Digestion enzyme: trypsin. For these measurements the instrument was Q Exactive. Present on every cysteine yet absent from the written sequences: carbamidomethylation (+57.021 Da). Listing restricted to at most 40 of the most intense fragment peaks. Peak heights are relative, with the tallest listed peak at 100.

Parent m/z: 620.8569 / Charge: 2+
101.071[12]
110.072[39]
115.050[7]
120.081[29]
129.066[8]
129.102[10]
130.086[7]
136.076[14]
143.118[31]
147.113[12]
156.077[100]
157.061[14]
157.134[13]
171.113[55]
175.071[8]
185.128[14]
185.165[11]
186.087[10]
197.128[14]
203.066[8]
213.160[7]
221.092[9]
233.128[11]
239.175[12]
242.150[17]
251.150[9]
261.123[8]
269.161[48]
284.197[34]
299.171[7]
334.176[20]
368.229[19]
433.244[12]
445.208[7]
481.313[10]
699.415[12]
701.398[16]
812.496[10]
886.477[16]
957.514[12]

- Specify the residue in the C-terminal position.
  H (histidine).

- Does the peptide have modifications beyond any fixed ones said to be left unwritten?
  No, nothing to report.

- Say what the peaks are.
  156.077 is y1+ +H | 269.161 is y2+ +L | 368.229 is y3+ +V | 481.313 is y4+ +L | 701.398 is y6+ +GY | 886.477 is y8+ +GQ | 957.514 is y9+ +A | 171.113 is b2+ +LG | 284.197 is b3+ +L | 251.150 is y2-H2O+ | 143.118 is a2+ | 129.066 is AG internal | 157.134 is LA-CO internal | 185.128 is LA internal | 185.165 is LV-CO internal | 186.087 is GQ internal | 213.160 is LV internal | 221.092 is GY internal | 242.150 is GLA internal | 299.171 is GLAG internal | 334.176 is GYL internal | 433.244 is GYLV internal | 101.071 is immonium Q | 110.072 is immonium H | 136.076 is immonium Y

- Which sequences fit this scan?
  LGLAGQGYLVLH
Confidence: 99%

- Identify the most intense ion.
  The peak at m/z 156.077 is assigned to y1+, which represents the last residue (H), charge 1+.

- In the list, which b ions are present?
  b2 and b3.

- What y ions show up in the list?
  y1, y2, y3, y4, y6, y8 and y9.